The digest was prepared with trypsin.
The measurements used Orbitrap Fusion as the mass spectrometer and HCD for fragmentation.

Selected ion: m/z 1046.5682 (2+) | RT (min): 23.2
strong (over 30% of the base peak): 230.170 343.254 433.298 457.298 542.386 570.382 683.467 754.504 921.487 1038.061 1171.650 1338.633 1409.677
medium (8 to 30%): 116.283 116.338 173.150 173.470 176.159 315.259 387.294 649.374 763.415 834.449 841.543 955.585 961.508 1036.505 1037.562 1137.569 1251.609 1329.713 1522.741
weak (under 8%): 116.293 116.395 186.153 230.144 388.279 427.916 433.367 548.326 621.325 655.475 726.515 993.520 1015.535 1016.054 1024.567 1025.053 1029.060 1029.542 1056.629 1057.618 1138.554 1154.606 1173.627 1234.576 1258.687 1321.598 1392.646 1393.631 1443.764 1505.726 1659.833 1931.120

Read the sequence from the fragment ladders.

Precursor m/z 1046.5682 at 2+ works out to 2091.122 Da neutral mass.

Start at 19.018 (water plus a proton) and follow the y series from the C-terminus:
y 548.326: +529.308 = an unassigned stretch
y 649.374: +101.048 = T
y 763.415: +114.041 = N
y 834.449: +71.034 = A
y 921.487: +87.038 = S
y 1036.505: +115.018 = D
y 1137.569: +101.064 = T
y 1251.609: +114.040 = N
y 1338.633: +87.024 = S
y 1409.677: +71.044 = A
y 1522.741: +113.064 = L/I
Remainder from the last y ion to MH+: 569.39 = an unassigned stretch

Series: b; read from: N-terminus; start: a proton (1.007):
b1 343.254: +342.247 = L/I with the terminal +229.16
b2 457.298: +114.044 = N
b3 570.382: +113.084 = L/I
b4 683.467: +113.085 = L/I
b5 754.504: +71.037 = A
b6 841.543: +87.039 = S
b7 955.585: +114.042 = N
b8 1056.629: +101.044 = T
b9 1171.650: +115.021 = D
b10 1258.687: +87.037 = S
b11 1329.713: +71.026 = A
b12 1443.764: +114.051 = N
Gap between the last b ion and the whole peptide (MH+, less water): 630.35 = an unassigned stretch

These steps get as far as (+229.16)-LNLLASNTDSANT(529.308 Da), leaving the gaps open. L is written for L/I.

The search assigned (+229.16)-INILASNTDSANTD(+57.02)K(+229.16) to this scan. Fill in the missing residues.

The gap of 529.308 is D(+57.02)K(+229.16), calculated 529.306.
Its calculated mass is 2091.121 Da, and the precursor gives 2091.122.

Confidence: strong, 90%
Fragment assignments:
whole tag	230.170
a1	315.259
b1	343.254
b2	457.298
a3	542.386
y2	548.326
b3	570.382
y3	649.374
a4	655.475
b4	683.467
b5	754.504
y4	763.415
y5	834.449
b6	841.543
y6	921.487
b7	955.585
y7	1036.505
prec-18^2	1037.562
prec-17^2	1038.061
b8	1056.629
y8	1137.569
b9	1171.650
y9-17	1234.576
y9	1251.609
b10	1258.687
y10-17	1321.598
b11	1329.713
y10	1338.633
y11-17	1392.646
y11	1409.677
b12	1443.764
y12-17	1505.726
y12	1522.741